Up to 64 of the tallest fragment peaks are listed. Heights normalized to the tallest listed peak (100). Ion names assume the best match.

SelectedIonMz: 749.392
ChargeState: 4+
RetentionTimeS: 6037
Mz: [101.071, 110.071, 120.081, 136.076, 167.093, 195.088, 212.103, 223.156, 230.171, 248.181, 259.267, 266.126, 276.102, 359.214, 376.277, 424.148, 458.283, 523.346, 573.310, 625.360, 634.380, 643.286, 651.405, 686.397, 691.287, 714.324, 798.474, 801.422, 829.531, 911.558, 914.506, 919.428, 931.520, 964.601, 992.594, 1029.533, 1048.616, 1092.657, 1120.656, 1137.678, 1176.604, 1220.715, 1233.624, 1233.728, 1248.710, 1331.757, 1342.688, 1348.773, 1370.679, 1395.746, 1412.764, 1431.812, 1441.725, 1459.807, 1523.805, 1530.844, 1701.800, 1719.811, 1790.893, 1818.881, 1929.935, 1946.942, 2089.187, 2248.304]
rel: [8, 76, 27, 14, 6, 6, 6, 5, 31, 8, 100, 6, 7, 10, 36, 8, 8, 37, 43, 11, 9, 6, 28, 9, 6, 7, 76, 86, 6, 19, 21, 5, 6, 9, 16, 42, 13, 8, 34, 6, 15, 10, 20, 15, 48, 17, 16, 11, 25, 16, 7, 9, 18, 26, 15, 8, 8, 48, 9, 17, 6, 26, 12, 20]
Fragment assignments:
376.277	y1
523.346	y2
651.405	y3
798.474	y4
911.558	y5
1048.616	y6
359.214	b1
458.283	b2
573.310	b3
686.397	b4
801.422	b5
914.506	b6
1029.533	b7
1176.604	b8
1233.624	b9
1370.679	b10
1441.725	b11
1719.811	b13
1818.881	b14
1946.942	b15
634.380	y3-NH3
1701.800	b13-H2O
1342.688	a10
1790.893	a14
167.093	internal GH-CO
195.088	internal GH
266.126	internal QH
101.071	immonium Q
110.071	immonium H
120.081	immonium F
136.076	immonium Y
230.171	whole tag
Sequences that fit:
1) [TMT6plex]-EVDLDLN[Deamidated]FGHAYDVQHIFQFK[TMT6plex] (confidence 0.99)
Mods: a TMT 6/10/11-plex tag on the N-terminus, deamidation on N7 and a TMT 6/10/11-plex tag on K21 | Elemental formula: C134[13C]8H206N30[15N]2O39 | Calculated mass: 2993.5329 Da | Bond coverage: 19 of 20 | From protein: Uncharacterized protein YvlB (yvlB, O34628) | Taxon: Bacillus subtilis

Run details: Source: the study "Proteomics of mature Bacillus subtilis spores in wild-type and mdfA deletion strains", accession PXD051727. Organism: Bacillus subtilis PY79. Recorded for this sample: strain: PY79; material: mature spores; extract: high pH reversed-phase peptide fraction; fraction: 5. Digestion of the proteins employed trypsin. Acquired on Orbitrap Fusion.